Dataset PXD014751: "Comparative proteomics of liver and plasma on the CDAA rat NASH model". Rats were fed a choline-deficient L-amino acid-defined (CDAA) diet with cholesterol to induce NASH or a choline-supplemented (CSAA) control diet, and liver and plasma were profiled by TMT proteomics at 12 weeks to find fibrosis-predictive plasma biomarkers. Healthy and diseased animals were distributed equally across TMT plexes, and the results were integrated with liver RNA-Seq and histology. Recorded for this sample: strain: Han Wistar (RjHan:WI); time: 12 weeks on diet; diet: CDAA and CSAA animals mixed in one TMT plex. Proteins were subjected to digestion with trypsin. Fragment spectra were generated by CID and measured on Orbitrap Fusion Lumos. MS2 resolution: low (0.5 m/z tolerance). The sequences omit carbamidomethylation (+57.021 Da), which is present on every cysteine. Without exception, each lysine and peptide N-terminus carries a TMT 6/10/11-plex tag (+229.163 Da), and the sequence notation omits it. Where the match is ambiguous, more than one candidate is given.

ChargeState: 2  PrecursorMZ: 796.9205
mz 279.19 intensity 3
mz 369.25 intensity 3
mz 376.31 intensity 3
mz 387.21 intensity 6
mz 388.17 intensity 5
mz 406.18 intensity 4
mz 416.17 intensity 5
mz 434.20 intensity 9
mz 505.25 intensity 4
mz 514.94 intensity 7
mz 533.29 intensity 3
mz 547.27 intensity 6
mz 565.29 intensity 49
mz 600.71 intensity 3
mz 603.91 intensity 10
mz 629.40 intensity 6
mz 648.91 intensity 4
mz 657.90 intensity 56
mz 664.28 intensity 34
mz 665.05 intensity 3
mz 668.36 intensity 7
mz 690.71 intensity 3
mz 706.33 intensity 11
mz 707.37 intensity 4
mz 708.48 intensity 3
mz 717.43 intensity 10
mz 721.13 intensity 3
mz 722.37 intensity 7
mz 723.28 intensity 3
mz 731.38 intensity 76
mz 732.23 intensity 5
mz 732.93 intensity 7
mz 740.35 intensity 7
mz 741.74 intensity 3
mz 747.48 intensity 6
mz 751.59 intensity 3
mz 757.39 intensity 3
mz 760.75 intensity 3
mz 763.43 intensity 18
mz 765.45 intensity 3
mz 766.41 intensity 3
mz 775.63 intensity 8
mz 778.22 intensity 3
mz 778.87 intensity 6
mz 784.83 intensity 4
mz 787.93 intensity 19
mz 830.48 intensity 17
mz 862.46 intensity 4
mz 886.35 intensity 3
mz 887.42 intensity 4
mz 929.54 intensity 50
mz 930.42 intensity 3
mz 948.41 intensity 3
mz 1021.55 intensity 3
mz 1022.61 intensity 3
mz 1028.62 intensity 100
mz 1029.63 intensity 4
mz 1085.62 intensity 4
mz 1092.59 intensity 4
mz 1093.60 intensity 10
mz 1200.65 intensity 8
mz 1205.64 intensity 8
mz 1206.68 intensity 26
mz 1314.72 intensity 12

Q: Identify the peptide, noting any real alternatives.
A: LDSGEVVVGDGGFL
Estimated confidence: firm, 99%

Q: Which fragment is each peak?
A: 279.19 is y2 | 547.27 is y6-H2O | 565.29 is y6 | 664.28 is y7 | 731.38 is b5 | 732.23 is b5 13C | 763.43 is y8 | 787.93 is precursor-H2O++ | 830.48 is b6 | 862.46 is y9 | 929.54 is b7 | 930.42 is b7 13C | 1028.62 is b8 | 1029.63 is b8 13C | 1085.62 is b9 | 1200.65 is b10 | 1314.72 is b12

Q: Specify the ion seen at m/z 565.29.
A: The peak at m/z 565.29 belongs to y6, i.e. the last 6 residues (GDGGFL), charge 1+.

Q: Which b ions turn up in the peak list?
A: b5, b6, b7, b8, b9, b10 and b12.

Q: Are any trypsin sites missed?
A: No site was missed.